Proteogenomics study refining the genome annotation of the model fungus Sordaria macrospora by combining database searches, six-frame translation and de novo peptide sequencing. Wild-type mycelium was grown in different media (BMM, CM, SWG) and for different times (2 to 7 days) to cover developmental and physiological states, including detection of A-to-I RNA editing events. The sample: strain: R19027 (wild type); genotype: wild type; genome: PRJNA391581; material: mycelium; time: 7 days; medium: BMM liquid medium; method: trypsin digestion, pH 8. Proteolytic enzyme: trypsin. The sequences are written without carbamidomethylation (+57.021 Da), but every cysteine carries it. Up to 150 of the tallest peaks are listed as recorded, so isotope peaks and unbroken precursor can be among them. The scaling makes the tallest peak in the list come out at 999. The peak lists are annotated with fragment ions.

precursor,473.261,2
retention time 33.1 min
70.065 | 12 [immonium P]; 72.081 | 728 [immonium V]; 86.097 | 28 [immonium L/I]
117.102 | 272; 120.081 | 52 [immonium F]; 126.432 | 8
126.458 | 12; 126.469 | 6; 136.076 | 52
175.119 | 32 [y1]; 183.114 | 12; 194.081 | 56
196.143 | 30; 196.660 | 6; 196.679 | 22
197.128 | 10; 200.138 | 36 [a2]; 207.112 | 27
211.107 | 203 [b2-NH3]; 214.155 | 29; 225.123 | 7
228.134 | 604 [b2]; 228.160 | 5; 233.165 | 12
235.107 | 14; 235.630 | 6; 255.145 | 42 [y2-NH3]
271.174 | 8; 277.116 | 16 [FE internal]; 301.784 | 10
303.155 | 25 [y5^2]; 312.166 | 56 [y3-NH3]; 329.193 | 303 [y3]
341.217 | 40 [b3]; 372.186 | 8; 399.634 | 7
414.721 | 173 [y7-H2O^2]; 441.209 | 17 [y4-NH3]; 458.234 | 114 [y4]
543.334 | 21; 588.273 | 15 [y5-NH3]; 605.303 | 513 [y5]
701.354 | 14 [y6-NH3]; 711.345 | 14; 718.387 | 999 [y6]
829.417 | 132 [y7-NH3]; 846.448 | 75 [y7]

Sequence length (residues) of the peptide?
Length: 8 residues.

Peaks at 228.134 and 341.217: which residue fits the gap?
The spacing comes out at 113.083. That corresponds to leucine or isoleucine (L/I), residue mass 113.084.

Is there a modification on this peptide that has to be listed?
No reportable modification.

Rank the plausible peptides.
VQIFEGPR (confident)

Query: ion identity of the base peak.
At m/z 718.387 the ion is y6, which denotes the last 6 residues (IFEGPR), charge 1+.